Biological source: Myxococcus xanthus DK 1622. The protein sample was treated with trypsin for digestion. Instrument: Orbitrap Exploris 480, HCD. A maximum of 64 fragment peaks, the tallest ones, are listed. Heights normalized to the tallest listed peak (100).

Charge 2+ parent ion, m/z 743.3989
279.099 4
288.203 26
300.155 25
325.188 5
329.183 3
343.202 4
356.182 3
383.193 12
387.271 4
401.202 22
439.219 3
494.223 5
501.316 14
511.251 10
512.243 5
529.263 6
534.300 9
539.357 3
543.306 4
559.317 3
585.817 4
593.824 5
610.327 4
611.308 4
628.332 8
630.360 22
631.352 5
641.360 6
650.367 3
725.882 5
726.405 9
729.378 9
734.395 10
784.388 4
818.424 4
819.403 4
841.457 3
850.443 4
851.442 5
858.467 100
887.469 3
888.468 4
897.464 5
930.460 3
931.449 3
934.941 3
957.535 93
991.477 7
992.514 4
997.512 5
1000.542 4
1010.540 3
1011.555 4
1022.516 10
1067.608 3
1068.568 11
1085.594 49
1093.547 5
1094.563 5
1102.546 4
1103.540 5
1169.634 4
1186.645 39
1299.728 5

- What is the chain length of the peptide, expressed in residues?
  Its length is 13 residues.

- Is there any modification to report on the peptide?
  None.

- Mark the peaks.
  y7 = 858.47, y8 = 957.54, y9 = 1085.59, y10 = 1186.65, y2 = 288.20, b3 = 300.16, b4 = 401.20, y5 = 630.36, y4 = 501.32, b4-18 = 383.19, y9-17 = 1068.57, precursor-18^2 = 734.40, b5-18 = 511.25, y9-18^2 = 534.30, b6 = 628.33, y11-18^2 = 641.36, b5 = 529.26, y10^2 = 593.82, y11 = 1299.73, y3 = 387.27, y9^2 = 543.31, b6-17 = 611.31, internal TQV = 329.18, y11^2 = 650.37

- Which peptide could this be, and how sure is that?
  GELTQVDLENVLR, probability 0.99

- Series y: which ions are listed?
  y2, y3, y4, y5, y7, y8, y9, y10 and y11.

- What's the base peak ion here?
  Peak at m/z 858.467, assigned y7: the last 7 residues (DLENVLR), charge 1+.